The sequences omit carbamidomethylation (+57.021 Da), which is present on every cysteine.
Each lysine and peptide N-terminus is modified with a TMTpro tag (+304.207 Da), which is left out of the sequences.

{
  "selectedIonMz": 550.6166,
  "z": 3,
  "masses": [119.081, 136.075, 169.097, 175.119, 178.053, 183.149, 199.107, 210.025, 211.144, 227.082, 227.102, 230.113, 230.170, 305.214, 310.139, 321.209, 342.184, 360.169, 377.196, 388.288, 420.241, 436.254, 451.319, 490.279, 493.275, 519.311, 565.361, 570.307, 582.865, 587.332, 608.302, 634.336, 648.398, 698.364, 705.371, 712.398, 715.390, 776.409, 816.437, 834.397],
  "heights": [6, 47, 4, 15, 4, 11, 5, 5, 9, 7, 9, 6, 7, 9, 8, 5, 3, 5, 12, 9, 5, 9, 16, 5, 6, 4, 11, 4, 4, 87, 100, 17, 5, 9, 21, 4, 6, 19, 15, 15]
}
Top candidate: MGDPETQPIMAR [99%]
Elemental formula: C63[13C]7H117N17[15N]2O22S2; Calculated mass: 1648.8238 Da; Backbone bonds with an ion: 9 of 11; Neutral mass: 1648.828 Da
Annotation:
* 608.302 = b3
* 587.332 = y5
* 834.397 = b5
* 816.437 = y7
* 175.119 = y1
* 377.196 = y3
* 183.149 = int. PI-CO
* 305.214 = intact tag
* 227.102 = int. PE
* 211.144 = int. PI
* 436.254 = b1
* 698.364 = y6-NH3
* 493.275 = b2
* 230.113 = int. TQ
* 715.390 = y6
* 490.279 = y4
* 199.107 = int. PE-CO
* 360.169 = y3-NH3
* 570.307 = y5-NH3
* 342.184 = int. PIM

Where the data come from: The digest was prepared with trypsin. The instrument was Orbitrap Exploris 480. Processing: isotope clusters collapsed and converted to charge 1; other peaks left as measured.